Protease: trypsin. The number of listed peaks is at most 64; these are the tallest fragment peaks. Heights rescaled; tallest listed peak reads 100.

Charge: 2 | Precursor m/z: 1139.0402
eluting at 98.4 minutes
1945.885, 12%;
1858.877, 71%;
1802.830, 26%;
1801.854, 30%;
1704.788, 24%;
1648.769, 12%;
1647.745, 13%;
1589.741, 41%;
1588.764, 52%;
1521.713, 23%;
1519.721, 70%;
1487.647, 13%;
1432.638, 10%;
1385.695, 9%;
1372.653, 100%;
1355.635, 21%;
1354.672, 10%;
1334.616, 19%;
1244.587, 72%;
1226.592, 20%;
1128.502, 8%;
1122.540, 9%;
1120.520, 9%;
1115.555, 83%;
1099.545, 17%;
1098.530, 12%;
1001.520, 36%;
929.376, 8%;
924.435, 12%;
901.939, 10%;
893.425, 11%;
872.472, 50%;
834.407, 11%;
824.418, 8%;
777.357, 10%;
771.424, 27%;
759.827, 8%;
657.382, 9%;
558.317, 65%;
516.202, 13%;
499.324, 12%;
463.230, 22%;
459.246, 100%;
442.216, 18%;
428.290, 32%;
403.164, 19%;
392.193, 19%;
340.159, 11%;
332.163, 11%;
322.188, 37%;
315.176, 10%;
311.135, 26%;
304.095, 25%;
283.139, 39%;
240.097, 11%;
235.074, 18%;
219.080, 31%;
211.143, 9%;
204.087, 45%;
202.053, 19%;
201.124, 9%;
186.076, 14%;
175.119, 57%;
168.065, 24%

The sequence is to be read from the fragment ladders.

Charge 2+ and m/z 1139.0402 put the neutral mass of the precursor at 2276.066 Da.

From the C-terminus, the y series, with water plus one proton (19.018) as its origin:
y1 175.119: +156.101 = R
y2 322.188: +147.069 = F
y3 459.246: +137.058 = H
y4 558.317: +99.071 = V
y5 657.382: +99.065 = V
y6 771.424: +114.042 = N
y7 872.472: +101.048 = T
y8 1001.520: +129.048 = E
y9 1115.555: +114.035 = N
y10 1244.587: +129.032 = E
y11 1372.653: +128.066 = Q
y12 1519.721: +147.068 = F
y14 1704.788: +185.067 = possibly A + N, or G + Q
y15 1801.854: +97.066 = P
y16 1858.877: +57.023 = G
What is left from the last y ion to MH+: 418.20 = unidentified residues

b series, N-terminal residue first, counted from a proton (1.007):
b2 219.080: +218.073 = possibly A + M(+15.99), or M + S
b3 332.163: +113.083 = L/I

Between the cleavages of b 332.163 and y 1858.877, by the precursor mass: 87.04 = S

Partial sequence: [218.073 Da]LSGP[185.067 Da]FQENETNVVHFR. L stands for leucine or isoleucine, which have the same mass.

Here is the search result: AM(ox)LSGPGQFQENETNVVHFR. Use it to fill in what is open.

AM(ox) weighs 218.073, for the gap of 218.073.
GQ weighs 185.080, for the gap of 185.067.
The peptide's calculated mass is 2276.064 Da.

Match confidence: near certain
Peaks accounted for: y1 175.119, int. LS 201.124, b2 219.080, int. PGQ 283.139, y2 322.188, b3 332.163, int. GPGQ 340.159, y3-NH3 442.216, y3 459.246, y4 558.317, y5 657.382, y6 771.424, y7 872.472, y8 1001.520, y9-NH3 1098.530, y9 1115.555, y10-H2O 1226.592, y10 1244.587, y11-NH3 1355.635, y11 1372.653, y12 1519.721, y14 1704.788, y15 1801.854, y16 1858.877, y17 1945.885